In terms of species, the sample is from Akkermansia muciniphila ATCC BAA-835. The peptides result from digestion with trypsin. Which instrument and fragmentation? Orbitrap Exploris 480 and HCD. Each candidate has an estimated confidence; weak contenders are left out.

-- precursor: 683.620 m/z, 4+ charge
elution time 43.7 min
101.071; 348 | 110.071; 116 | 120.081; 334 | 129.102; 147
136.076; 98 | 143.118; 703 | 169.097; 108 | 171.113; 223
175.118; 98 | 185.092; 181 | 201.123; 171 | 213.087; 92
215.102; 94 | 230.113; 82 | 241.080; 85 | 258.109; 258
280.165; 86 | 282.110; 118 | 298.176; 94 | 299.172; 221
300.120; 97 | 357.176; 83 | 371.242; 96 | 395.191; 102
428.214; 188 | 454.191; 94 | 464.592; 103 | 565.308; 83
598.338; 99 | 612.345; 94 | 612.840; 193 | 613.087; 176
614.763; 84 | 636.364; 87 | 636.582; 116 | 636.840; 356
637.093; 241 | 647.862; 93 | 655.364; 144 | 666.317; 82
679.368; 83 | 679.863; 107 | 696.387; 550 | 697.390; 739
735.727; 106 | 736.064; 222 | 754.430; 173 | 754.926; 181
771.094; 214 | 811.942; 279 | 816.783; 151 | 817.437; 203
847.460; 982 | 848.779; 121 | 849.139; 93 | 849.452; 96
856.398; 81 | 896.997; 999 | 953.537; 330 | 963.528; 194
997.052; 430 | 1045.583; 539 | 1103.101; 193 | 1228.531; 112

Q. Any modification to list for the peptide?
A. No reportable modification.

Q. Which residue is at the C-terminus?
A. Arginine, i.e. R.

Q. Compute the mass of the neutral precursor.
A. Evaluating 4 × (m/z − 1.00728) gives 2730.451 Da.

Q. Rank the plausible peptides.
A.
* GIQEVDPSLVADQVRINLEHFPVR: very high

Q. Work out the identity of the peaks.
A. 175.118: y1, 371.242: y3, 655.364: y5, 754.430: y12(2+), 811.942: y13(2+), 847.460: y14(2+), 565.308: y14(3+), 896.997: y15(2+), 598.338: y15(3+), 953.537: y16(2+), 997.052: y17(2+), 1045.583: y18(2+), 697.390: y18(3+), 1103.101: y19(2+), 735.727: y19(3+), 171.113: b2, 299.172: b3, 428.214: b4, 143.118: a2, 679.368: parent-NH3(4+), 185.092: internal-PS, 201.123: internal-SL, 213.087: internal-DP, 215.102: internal-VD, 230.113: internal-QE-CO, 258.109: internal-QE, 280.165: internal-PSL-H2O, 282.110: internal-DPS-H2O, 298.176: internal-PSL, 300.120: internal-DPS, 357.176: internal-QEV, 101.071: immonium Q, 110.071: immonium H, 120.081: immonium F, 736.064: y19(3+) isotope, 754.926: y12(2+) isotope

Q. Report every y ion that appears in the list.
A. y1, y3, y5, y12, y13, y14, y15, y16, y17, y18 and y19.

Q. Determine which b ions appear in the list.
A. b2, b3 and b4.

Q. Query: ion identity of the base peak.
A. m/z 896.997, ion y15(2+), the last 15 residues (VADQVRINLEHFPVR), charge 2+.

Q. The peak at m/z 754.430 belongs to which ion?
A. m/z 754.430 is y12(2+): the last 12 residues (QVRINLEHFPVR), charge 2+.